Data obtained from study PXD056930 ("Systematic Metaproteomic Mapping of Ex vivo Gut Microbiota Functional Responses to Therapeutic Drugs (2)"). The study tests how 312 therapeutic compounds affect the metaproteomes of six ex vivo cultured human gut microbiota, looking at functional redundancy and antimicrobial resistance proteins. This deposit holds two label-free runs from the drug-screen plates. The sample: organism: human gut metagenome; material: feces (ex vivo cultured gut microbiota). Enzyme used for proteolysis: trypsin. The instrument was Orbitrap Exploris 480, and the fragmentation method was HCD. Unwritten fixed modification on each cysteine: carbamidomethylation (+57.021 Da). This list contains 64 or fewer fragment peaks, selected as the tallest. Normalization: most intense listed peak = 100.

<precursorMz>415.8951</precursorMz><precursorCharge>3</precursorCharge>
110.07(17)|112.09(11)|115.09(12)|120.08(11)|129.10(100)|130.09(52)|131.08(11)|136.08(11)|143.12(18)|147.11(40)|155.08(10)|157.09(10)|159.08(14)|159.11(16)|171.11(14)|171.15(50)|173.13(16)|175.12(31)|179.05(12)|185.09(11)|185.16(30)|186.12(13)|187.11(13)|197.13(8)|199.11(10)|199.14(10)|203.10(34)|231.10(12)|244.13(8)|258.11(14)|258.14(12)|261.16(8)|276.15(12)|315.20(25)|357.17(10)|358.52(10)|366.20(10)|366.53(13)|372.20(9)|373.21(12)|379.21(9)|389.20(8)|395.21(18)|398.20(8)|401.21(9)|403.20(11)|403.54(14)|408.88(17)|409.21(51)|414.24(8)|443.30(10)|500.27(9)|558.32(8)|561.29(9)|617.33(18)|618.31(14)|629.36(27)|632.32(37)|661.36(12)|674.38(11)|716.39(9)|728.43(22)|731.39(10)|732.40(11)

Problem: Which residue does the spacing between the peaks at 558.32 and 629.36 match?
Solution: The gap is 71.04, which matches alanine (A), residue mass 71.04.

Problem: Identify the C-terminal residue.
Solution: Lysine (K)

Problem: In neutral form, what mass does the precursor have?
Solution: The calculation (m/z − 1.00728) × 3 returns 1244.663 Da.

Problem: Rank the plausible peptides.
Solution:
1) TTESVVADKPAK - confident, 99%

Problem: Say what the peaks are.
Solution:
- y1-18, 129.10
- y1-17, 130.09
- y1, 147.11
- b2-18, 185.09
- b2, 203.10
- y3, 315.20
- int. VADK, 414.24
- y4, 443.30
- y5, 558.32
- y6, 629.36
- y7, 728.43

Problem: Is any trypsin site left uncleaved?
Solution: Zero.